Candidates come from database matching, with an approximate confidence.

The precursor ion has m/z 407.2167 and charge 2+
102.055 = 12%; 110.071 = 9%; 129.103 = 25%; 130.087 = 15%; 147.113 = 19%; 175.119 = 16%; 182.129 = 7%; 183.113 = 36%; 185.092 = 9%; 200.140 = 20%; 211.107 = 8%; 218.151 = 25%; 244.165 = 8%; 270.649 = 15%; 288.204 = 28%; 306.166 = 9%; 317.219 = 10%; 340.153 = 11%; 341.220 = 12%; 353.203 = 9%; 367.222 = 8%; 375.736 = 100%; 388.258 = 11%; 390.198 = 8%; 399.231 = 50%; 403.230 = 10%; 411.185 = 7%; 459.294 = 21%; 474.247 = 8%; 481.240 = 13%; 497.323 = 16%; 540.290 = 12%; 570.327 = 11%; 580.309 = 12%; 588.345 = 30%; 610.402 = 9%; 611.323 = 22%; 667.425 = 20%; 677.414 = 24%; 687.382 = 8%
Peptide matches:
- TTAHDIR - very high
Chemical formula: C33H56N12O12
Error: +5.9 ppm
Backbone bonds with an ion: 5 of 6
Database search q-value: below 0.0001
From protein: HPCH/HPAI aldolase family protein (DVU_0343, Q72F71)
Residues: 2-8
Precursor neutral mass: 812.419 Da
Interpreted peaks: 110.071 is imm(H), 175.119 is y1, 185.092 is b2-18, 270.649 is y4^2+, 288.204 is y2, 306.166 is y5^2+, 403.230 is y3, 540.290 is y4, 611.323 is y5
Apparently also in the isolation window: M[+15.9949]GIRPPK [z=2] - 147.113 is y1, 244.165 is y2, 341.220 is y3, 474.247 is b4, 497.323 is y4, 610.402 is y5, 667.425 is y6

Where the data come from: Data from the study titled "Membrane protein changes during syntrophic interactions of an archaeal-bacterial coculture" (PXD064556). Species in the dataset: Nitratidesulfovibrio vulgaris str. Hildenborough and Methanococcus maripaludis S2. Sample conditions: material: whole cells; medium: CCMA medium, anaerobic, 37 °C; time: stationary phase. The digest was prepared with trypsin. The instrument was Orbitrap Exploris 480, and the fragmentation method was HCD.